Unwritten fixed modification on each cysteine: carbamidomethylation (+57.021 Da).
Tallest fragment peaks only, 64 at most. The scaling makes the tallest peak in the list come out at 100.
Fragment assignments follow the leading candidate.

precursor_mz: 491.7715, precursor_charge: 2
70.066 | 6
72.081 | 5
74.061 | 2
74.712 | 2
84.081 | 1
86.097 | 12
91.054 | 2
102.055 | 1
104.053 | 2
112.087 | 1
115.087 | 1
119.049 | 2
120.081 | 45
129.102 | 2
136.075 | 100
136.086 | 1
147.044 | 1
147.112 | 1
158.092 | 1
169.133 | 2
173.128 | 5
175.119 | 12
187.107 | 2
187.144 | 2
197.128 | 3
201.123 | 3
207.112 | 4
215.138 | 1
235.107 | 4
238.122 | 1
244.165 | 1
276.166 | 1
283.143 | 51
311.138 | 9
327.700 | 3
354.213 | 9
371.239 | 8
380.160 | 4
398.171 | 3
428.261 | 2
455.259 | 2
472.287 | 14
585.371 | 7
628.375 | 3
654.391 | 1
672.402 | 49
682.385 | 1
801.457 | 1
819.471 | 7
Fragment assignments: 175.119: y1 +R; 371.239: y3 +PV; 472.287: y4 +T; 585.371: y5 +I; 672.402: y6 +S; 819.471: y7 +F; 311.138: b2 +YF; 398.171: b3 +S; 158.092: y1-NH3; 354.213: y3-NH3; 455.259: y4-NH3; 654.391: y6-H2O; 327.700: y6-H2O²⁺; 801.457: y7-H2O; 380.160: b3-H2O; 283.143: a2; 169.133: PV-CO internal; 173.128: SI-CO internal; 187.144: IT-CO internal; 197.128: PV internal; 201.123: SI internal; 207.112: FS-CO internal; 215.138: IT internal; 235.107: FS internal; 70.066: immonium P; 72.081: immonium V; 74.061: immonium T; 86.097: immonium L/I; 112.087: immonium R-NH3; 120.081: immonium F; 136.075: immonium Y
Plausible peptides:
1) YFSITPVR - near certain, 99%
PTMs: none
Chemical formula: C47H71N11O12
Monoisotopic mass: 981.5284 Da
Error: +0.1 ppm
Bonds covered: 6 of 7
Neutral mass: 981.528 Da
Residues whose order the peaks leave open: P6-V7

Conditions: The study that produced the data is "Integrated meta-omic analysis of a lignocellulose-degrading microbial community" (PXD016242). Conditions of this sample: organism: SEM1b microbial consortium (Ruminiclostridium thermocellum, Coprothermobacter proteolyticus, Methanothermobacter thermautotrophicus and others); material: cells from culture; medium: spruce cellulose medium; time: 18 h. The proteins had been digested by trypsin. Recorded with HCD fragmentation (instrument: Q Exactive).